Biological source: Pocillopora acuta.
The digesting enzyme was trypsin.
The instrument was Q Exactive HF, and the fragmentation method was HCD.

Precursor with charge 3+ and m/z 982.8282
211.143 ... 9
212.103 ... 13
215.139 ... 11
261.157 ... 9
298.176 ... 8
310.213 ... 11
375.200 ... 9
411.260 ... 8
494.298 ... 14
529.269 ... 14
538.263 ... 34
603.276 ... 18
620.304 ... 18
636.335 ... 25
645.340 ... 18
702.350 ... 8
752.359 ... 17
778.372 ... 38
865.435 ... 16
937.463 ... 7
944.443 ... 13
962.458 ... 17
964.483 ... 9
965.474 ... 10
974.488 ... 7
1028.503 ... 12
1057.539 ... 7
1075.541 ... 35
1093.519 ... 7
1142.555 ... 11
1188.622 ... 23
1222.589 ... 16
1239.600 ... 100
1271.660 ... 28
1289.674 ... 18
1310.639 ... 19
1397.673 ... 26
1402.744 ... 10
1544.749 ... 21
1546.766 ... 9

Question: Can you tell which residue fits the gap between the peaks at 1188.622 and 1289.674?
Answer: Subtraction gives 101.052, which matches the residue mass of threonine (T) (101.048).

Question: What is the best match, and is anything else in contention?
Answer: KSQETGFPSLITIFSAPNYLDVYNNK (0.90)

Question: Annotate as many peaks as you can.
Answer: 261.16 = y2, 375.20 = y3, 538.26 = y4, 752.36 = y6, 865.44 = y7, 1028.50 = y8, 1142.56 = y9, 1239.60 = y10, 620.30 = y10++, 1310.64 = y11, 1397.67 = y12, 1544.75 = y13, 778.37 = b7, 962.46 = b9, 1075.54 = b10, 1188.62 = b11, 1289.67 = b12, 645.34 = b12++, 1402.74 = b13, 1222.59 = y10-NH3, 944.44 = b9-H2O, 1057.54 = b10-H2O, 529.27 = b10-H2O++, 1271.66 = b12-H2O, 636.34 = b12-H2O++, 212.10 = internal PN, 215.14 = internal IT, 298.18 = internal PSL, 411.26 = internal PSLI, 603.28 = internal PNYLD, 702.35 = internal PNYLDV

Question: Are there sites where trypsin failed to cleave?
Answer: Missed cleavages: 1; C-terminal to K1.